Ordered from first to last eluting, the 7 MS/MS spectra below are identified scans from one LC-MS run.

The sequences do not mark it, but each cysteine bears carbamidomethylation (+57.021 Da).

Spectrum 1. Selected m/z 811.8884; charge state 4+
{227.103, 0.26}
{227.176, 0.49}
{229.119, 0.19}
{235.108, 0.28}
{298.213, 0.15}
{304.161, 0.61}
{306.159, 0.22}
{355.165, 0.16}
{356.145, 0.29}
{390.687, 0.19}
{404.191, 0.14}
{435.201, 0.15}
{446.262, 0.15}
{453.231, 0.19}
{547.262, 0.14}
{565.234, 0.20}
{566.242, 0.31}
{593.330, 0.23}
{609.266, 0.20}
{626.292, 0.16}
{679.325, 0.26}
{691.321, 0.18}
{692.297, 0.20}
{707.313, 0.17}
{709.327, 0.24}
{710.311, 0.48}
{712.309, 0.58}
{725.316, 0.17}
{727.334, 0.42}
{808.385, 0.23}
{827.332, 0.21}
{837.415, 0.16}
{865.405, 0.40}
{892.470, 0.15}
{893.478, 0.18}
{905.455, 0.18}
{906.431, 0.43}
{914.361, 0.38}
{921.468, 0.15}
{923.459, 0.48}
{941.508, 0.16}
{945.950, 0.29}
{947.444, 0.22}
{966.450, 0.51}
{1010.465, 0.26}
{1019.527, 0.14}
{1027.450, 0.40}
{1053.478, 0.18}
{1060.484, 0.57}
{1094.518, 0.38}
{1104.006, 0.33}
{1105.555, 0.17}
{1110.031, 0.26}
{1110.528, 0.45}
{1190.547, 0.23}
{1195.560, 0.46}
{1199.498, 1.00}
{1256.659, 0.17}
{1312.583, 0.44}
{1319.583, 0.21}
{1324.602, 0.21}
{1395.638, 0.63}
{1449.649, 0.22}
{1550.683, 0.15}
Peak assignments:
304.161,y2
565.234,y4
712.309,y5
827.332,y6
914.361,y7
1027.450,y8
1199.498,y10
1312.583,y11
1449.649,y12
725.316,y12 2+
1550.683,y13
947.444,y16 2+
1060.484,y18 2+
707.313,y18 3+
1104.006,y19 2+
626.292,b6
727.334,b7
923.459,b9
609.266,b6-NH3
709.327,b7-H2O
710.311,b7-NH3
355.165,b7-H2O 2+
404.191,b8-NH3 2+
905.455,b9-H2O
906.431,b9-NH3
453.231,b9-H2O 2+
1019.527,b10-NH3
1105.555,b11-H2O
227.103,internal PE
229.119,internal DL
356.145,internal PEE
566.242,y4 13C
Leading candidate: QSTTHATPVLSPEELTTHLGDLSDFCTER as its M+2 isotope, confident

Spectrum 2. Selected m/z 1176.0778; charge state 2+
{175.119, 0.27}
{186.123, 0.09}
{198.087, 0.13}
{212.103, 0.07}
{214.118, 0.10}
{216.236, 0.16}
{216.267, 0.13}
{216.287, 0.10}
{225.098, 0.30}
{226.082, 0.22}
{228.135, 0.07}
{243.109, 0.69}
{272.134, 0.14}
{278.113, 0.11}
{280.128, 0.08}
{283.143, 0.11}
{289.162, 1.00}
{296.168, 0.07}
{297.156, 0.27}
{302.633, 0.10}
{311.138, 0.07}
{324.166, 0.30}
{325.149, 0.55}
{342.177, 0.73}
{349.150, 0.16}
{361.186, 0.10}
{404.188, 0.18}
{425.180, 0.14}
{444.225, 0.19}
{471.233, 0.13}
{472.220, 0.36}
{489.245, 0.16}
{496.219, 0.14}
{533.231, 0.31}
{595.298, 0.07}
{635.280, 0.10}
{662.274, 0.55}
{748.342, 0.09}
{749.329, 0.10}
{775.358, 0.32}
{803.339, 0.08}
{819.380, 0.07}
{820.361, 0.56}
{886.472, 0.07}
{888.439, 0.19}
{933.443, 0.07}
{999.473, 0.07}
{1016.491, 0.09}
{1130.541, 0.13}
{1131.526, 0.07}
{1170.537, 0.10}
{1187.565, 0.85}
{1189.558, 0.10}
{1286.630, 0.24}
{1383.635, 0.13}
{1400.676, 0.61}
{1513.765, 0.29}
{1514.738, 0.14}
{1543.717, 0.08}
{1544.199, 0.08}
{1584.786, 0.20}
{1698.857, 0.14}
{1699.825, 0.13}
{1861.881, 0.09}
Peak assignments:
175.119,y1
289.162,y2
404.188,y3
533.231,y4
662.274,y5
775.358,y6
888.439,y7
1016.491,y8
1130.541,y9
1187.565,y10
1286.630,y11
1400.676,y12
1513.765,y13
1584.786,y14
243.109,b2
342.177,b3
489.245,b4
272.134,y2-NH3
999.473,y8-NH3
1170.537,y10-NH3
225.098,b2-H2O
226.082,b2-NH3
324.166,b3-H2O
325.149,b3-NH3
471.233,b4-H2O
472.220,b4-NH3
635.280,b5-NH3
748.342,b6-H2O
749.329,b6-NH3
819.380,b7-H2O
820.361,b7-NH3
933.443,b8-NH3
186.123,internal NV-CO
214.118,internal NV
228.135,internal IN
278.113,internal YN
283.143,internal FY-CO
311.138,internal FY
349.150,internal YNA
361.186,internal NVF
425.180,internal FYN
496.219,internal FYNA
Leading candidate: QNVFYNAINVGNQLIEEDNR as its M+1 isotope, confident

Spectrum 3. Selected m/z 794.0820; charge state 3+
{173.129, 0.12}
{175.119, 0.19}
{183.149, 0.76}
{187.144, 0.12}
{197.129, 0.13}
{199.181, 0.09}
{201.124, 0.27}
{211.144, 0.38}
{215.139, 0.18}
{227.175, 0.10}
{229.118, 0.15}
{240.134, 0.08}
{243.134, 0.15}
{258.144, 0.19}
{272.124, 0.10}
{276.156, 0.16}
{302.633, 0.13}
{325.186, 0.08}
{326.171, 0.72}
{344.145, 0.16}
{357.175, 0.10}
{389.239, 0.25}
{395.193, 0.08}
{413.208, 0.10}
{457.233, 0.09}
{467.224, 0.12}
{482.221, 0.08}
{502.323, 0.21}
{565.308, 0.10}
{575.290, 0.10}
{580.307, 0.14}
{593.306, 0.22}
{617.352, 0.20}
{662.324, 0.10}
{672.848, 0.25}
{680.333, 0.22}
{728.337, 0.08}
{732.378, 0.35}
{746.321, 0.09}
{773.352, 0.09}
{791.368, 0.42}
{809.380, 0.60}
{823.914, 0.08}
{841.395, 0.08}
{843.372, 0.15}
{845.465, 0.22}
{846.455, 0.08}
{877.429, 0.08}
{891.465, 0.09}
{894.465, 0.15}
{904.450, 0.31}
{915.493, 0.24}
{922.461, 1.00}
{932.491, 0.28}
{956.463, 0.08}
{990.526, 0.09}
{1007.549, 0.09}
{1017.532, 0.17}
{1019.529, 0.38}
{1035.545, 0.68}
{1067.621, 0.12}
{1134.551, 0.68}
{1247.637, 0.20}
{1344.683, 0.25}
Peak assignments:
276.156,y2
389.239,y3
502.323,y4
617.352,y5
732.378,y6
845.465,y7
932.491,y8
1019.529,y9
1134.551,y10
1247.637,y11
1344.683,y12
672.848,y12 2+
243.134,b2
357.175,b3
593.306,b5
680.333,b6
809.380,b7
922.461,b8
1035.545,b9
258.144,y2-H2O
575.290,b5-H2O
662.324,b6-H2O
791.368,b7-H2O
904.450,b8-H2O
1017.532,b9-H2O
215.139,a2
565.308,a5
894.465,a8
1007.549,a9
173.129,internal SL-CO
183.149,internal LP-CO
199.181,internal IL-CO
201.124,internal SL
211.144,internal LP
227.175,internal IL
229.118,internal LD
326.171,internal PLD
344.145,internal LDD
467.224,internal HSEI
Leading candidate: ELNVHSEILPLDSSLDDILEK as its M+1 isotope, confident

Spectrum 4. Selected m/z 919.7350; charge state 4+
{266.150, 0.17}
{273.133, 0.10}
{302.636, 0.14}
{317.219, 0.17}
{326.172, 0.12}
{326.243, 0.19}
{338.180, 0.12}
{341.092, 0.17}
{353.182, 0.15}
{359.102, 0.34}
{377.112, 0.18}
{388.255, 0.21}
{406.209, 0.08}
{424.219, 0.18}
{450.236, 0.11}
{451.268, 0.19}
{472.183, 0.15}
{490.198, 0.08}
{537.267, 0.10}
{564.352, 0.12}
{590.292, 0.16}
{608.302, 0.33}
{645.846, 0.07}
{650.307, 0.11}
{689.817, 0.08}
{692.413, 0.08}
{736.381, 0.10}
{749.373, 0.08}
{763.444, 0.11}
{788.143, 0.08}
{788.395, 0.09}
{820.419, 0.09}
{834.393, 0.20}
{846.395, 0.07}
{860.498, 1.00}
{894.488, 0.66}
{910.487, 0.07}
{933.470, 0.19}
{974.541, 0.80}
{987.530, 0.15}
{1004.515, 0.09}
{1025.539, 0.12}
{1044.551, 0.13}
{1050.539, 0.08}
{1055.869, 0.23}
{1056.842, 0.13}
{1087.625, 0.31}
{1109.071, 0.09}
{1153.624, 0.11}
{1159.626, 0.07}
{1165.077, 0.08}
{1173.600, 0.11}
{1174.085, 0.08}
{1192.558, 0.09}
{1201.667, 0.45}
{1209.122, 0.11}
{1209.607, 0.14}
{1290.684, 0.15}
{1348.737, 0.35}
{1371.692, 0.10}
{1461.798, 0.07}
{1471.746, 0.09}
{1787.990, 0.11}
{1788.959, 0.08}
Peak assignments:
317.219,y3
388.255,y4
1025.539,y9
1153.624,y10
1290.684,y11
645.846,y11 2+
894.488,y16 2+
987.530,y17 2+
1044.551,y18 2+
1109.071,y19 2+
1173.600,y20 2+
1209.122,y21 2+
1371.692,y24 2+
1055.869,y29 3+
326.243,b3
1159.626,b12
1165.077,y20-NH3 2+
266.150,internal PPA
326.172,internal PEV
353.182,internal SPPA
424.219,internal PPASA
450.236,internal PSPPA
537.267,internal PSPPAS
Leading candidate: LLVPSPPASAPEVAEENWPTLSVHKDFFEVAIGK as its M+1 isotope, confident

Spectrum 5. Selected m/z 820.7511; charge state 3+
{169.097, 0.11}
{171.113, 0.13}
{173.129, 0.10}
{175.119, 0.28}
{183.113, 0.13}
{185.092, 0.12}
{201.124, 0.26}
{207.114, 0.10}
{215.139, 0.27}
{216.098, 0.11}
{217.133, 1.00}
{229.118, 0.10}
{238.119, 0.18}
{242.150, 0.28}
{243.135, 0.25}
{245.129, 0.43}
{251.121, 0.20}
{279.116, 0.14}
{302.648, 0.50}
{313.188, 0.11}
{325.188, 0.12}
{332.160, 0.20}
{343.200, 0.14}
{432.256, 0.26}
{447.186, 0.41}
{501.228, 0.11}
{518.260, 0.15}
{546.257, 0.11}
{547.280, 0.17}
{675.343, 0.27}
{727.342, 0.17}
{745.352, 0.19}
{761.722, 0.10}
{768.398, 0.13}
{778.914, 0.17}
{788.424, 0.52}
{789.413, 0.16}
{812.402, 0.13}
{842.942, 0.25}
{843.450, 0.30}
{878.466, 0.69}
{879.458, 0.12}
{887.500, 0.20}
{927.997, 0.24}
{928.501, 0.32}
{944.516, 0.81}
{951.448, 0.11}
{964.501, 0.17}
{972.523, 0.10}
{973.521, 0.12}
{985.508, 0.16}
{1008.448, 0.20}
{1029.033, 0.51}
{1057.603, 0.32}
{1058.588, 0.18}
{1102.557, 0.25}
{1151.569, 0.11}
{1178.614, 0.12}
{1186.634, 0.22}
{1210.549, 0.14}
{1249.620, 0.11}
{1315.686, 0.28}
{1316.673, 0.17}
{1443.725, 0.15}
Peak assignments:
432.256,y3
547.280,y4
675.343,y5
788.424,y6
887.500,y7
944.516,y8
1057.603,y9
1186.634,y10
1315.686,y11
1443.725,y12
778.914,y13 2+
842.942,y15 2+
878.466,y16 2+
927.997,y17 2+
985.508,y18 2+
1029.033,y19 2+
1102.557,y20 2+
238.119,b3-H2O
242.150,internal GAL
313.188,internal ALQ
332.160,internal SPF
447.186,internal PFSD
546.257,internal PFSDV
843.450,y15 2+ 13C
928.501,y17 2+ 13C
Leading candidate: ASPFSDVAGALQEELGVLQDREK as its M+1 isotope, confident

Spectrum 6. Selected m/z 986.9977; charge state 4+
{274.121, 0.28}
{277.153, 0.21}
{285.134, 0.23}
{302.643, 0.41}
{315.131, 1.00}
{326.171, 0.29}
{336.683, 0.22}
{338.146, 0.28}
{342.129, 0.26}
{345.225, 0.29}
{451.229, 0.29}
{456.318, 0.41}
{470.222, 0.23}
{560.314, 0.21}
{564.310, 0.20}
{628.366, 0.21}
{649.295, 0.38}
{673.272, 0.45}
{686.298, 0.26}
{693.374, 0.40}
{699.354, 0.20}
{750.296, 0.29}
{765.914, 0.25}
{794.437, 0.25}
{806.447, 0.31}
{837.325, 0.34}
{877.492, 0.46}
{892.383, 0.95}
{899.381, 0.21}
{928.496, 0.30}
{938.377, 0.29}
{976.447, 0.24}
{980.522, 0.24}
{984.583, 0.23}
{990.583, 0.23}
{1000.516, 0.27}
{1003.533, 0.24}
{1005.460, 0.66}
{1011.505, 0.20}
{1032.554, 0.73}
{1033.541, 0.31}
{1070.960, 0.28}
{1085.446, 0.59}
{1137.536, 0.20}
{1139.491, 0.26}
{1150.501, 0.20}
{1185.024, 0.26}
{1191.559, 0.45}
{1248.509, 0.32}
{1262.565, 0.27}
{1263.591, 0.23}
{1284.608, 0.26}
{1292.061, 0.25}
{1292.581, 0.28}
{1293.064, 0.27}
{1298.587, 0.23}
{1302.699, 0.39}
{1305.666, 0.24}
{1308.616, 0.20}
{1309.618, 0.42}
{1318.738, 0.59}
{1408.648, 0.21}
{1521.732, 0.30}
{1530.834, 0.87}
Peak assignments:
693.374,y5
806.447,y6
877.492,y7
990.583,y8
1305.666,y11
1530.834,y13
765.914,y13 2+
928.496,y16 2+
1000.516,y18 2+
976.447,b11
1139.491,b12
1309.618,b14
Leading candidate: AAESGSSLAMAYLGEMYLVGSPEVPKDEALALNYLQR as its M+1 isotope, fairly confident

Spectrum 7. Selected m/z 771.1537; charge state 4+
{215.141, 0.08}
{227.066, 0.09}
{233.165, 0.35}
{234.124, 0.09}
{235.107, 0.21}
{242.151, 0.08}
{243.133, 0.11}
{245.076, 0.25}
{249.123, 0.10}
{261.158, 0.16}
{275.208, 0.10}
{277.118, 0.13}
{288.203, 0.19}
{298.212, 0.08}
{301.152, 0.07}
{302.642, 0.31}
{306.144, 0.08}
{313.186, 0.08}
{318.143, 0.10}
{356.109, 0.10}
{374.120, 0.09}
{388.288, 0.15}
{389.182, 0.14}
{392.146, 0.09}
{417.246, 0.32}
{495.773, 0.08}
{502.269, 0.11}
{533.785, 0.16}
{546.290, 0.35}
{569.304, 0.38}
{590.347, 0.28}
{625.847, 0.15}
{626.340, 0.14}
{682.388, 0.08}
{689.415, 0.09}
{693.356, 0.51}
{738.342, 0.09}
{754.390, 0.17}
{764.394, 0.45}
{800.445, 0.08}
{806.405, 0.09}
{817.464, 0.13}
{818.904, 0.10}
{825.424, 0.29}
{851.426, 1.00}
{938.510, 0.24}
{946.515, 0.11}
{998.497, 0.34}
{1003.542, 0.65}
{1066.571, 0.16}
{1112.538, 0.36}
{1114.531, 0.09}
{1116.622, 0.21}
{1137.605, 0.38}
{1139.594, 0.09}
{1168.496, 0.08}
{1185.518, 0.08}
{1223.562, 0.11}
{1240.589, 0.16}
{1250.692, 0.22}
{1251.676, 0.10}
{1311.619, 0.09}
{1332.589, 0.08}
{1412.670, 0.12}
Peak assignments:
288.203,y2
417.246,y3
546.290,y4
693.356,y5
764.394,y6
851.426,y7
998.497,y8
1112.538,y9
1240.589,y10
1311.619,y11
1412.670,y12
261.158,b2
626.340,b5
754.390,b6
825.424,b7
938.510,b8
1066.571,b9
533.785,b9 2+
1137.605,b10
569.304,b10 2+
1250.692,b11
625.847,b11 2+
682.388,b12 2+
1223.562,y10-NH3
233.165,a2
215.141,internal LE-CO
235.107,internal AY
242.151,internal IQ
243.133,internal LE
249.123,internal FE-CO
277.118,internal FE
298.212,internal ALL
301.152,internal TAQ
306.144,internal AYA
313.186,internal QAI
Leading candidate: FLEVHQAIQALLAYATAQNFSAFEERL as its M+1 isotope, confident

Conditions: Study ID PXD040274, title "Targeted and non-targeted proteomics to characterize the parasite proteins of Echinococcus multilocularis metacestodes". Sample species: Echinococcus multilocularis. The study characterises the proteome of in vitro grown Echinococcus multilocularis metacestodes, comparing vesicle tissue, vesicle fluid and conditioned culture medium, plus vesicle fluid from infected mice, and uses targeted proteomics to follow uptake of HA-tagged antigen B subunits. The sample: material: metacestode vesicle tissue; method: nanoLC C18, Q Exactive, data-dependent label-free. Peptides were generated by digestion with trypsin. Fragmentation method: HCD.